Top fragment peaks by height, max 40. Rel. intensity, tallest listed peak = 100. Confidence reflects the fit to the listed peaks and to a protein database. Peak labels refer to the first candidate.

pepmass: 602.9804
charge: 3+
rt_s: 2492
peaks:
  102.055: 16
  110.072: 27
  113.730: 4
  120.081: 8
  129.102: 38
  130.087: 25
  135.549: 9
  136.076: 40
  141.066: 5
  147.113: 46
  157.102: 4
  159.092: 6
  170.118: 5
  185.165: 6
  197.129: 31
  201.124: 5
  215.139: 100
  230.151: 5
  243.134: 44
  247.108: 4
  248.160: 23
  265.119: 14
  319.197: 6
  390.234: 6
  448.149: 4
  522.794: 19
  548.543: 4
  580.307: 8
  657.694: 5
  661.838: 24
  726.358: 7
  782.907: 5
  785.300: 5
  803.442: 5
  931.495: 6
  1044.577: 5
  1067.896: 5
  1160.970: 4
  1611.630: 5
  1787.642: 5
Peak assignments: {"102.055": "a1", "129.102": "y1-H2O", "130.087": "y1-NH3", "136.076": "Y immonium", "147.113": "y1", "215.139": "a2", "230.151": "y2-H2O", "243.134": "b2", "248.160": "y2", "319.197": "y3", "390.234": "y4", "522.794": "y9^2+", "580.307": "y10^2+", "661.838": "y11^2+", "726.358": "y12^2+", "782.907": "y13^2+", "803.442": "y7", "931.495": "y8", "1044.577": "y9"}
Sequence: ELLEYDLQQREAATK (firm, 99%)
Modifications: none; Formula: C78H127N21O28; Calculated mass: 1805.9159 Da; Mass error: +1.9 ppm; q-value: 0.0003; Source protein: E3 ubiquitin-protein ligase UBR4 (Ubr4, A2AN08); Protein positions: 3824-3838; Taxon: Mus musculus; Order not fixed by the main ion series: E1-L2, Q9-E11

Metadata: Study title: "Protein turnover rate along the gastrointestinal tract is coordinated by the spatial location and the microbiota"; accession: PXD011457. The origin of the sample is Mus musculus. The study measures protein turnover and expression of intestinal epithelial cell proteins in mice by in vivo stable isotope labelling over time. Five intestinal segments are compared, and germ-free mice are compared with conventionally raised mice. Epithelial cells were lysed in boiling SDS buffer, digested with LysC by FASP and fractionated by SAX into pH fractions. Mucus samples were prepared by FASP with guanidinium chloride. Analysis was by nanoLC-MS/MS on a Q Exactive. Conditions of this sample: fraction: SAX fraction pH 3. Fragmentation: HCD.